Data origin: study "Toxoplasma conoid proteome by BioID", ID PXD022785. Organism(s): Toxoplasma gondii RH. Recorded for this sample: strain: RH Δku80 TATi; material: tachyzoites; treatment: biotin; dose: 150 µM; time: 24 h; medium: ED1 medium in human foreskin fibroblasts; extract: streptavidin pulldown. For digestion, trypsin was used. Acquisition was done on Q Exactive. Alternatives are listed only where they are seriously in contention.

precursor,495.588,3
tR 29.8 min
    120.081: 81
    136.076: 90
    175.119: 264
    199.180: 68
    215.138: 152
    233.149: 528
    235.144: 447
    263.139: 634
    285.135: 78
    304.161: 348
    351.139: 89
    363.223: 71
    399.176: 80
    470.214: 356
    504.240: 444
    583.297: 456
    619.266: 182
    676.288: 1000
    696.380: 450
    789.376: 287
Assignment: FHNALLLGDAEER
Probability: 99%
Formula: C65H101N19O21 | Explained intensity: 66% | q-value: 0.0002 | Source protein: Coatomer alpha subunit, putative (BN1205_090650, B9QK32) | Taxon: Toxoplasma gondii | Precursor neutral mass: 1483.742 Da | Order taken from the database: F1-H2, A10-E11
Fragment assignments:
676.288 y6
583.297 b5
696.380 b6
504.240 y4
470.214 b4
304.161 y2
789.376 y7
175.119 y1
619.266 y5
120.081 F immonium
399.176 b3
285.135 b2